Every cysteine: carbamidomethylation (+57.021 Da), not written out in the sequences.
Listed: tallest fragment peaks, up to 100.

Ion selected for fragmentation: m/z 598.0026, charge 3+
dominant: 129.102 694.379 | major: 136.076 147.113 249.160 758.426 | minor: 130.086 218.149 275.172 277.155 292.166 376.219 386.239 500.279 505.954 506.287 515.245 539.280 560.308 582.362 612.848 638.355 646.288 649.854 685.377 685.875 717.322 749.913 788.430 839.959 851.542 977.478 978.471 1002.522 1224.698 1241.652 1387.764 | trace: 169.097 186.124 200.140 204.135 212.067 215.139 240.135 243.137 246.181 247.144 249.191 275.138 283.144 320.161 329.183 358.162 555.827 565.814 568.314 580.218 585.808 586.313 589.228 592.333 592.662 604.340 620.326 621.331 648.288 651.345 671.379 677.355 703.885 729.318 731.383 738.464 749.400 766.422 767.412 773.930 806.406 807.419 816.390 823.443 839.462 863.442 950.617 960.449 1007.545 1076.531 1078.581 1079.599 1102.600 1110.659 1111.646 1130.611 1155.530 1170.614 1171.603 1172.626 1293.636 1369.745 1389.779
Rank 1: LYKYNCVIRPVPAAK
Assignment confidence: confident, 99%
Chemical formula: C83H134N22O20S | Precursor error: -0.3 ppm | Intensity explained: 70% | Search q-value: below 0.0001 | Protein: Cystatin fetuin-B-type domain-containing protein (A0A8P4G3X5) | Species: Dicentrarchus labrax | Order taken from the database: P10-V11, P12-A13
Fragment annotation:
| m/z | ion |
|---|---|
| 147.11 | y1 |
| 218.15 | y2 |
| 386.24 | y4 |
| 582.36 | y6 |
| 738.46 | y7 |
| 851.54 | y8 |
| 950.62 | y9 |
| 555.83 | y10(2+) |
| 1224.70 | y11 |
| 612.85 | y11(2+) |
| 1387.76 | y12 |
| 694.38 | y12(2+) |
| 758.43 | y13(2+) |
| 505.95 | y13(3+) |
| 839.96 | y14(2+) |
| 560.31 | y14(3+) |
| 277.16 | b2 |
| 568.31 | b4 |
| 703.89 | b11(2+) |
| 823.44 | b14(2+) |
| 129.10 | y1-H2O |
| 130.09 | y1-NH3 |
| 200.14 | y2-H2O |
| 604.34 | y11-NH3(2+) |
| 749.91 | y13-NH3(2+) |
| 249.16 | a2 |
| 592.33 | precursor-NH3(3+) |
| 169.10 | internal-PA |
| 240.14 | internal-PAA |
| 292.17 | internal-YK |
| 136.08 | imm(Y) |
| 506.29 | y13(3+) isotope |
| 592.66 | precursor-NH3(3+) isotope |

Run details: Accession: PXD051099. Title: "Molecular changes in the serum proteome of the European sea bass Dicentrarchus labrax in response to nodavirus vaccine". The specimen is from Dicentrarchus labrax. The sample was digested using trypsin. Instrument for these spectra: Orbitrap Exploris 480.